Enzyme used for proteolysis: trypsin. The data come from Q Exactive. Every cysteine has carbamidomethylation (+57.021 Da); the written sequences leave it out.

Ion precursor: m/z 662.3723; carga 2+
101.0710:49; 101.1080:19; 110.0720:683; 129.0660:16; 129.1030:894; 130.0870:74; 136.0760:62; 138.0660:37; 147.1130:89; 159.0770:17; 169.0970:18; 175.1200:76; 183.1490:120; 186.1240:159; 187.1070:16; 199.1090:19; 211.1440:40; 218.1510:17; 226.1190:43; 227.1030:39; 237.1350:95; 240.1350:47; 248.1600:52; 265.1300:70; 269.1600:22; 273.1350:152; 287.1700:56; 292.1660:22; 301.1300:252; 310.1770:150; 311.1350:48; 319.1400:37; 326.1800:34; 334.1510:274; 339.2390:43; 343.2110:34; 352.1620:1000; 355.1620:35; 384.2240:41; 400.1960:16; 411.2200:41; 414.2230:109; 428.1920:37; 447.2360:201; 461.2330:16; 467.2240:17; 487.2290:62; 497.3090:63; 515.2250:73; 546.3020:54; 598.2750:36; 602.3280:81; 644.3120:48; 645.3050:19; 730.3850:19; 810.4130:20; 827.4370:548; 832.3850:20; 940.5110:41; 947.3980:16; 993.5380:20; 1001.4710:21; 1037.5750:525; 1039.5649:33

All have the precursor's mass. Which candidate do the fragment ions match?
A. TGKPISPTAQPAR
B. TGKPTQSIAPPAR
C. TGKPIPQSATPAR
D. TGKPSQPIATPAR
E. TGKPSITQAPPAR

Candidate C: TGKPIPQSATPAR.

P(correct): 99%
Peaks accounted for: 101.0710 -> imm. Q; 101.1080 -> imm. K; 159.0770 -> b2; 175.1200 -> y1; 269.1600 -> b3-H2O; 287.1700 -> b3; 326.1800 -> y3-NH3; 339.2390 -> internal KPI; 343.2110 -> y3; 384.2240 -> b4; 414.2230 -> y8++; 497.3090 -> b5; 602.3280 -> y6; 730.3850 -> y7; 810.4130 -> y8-NH3; 827.4370 -> y8; 940.5110 -> y9; 1037.5750 -> y10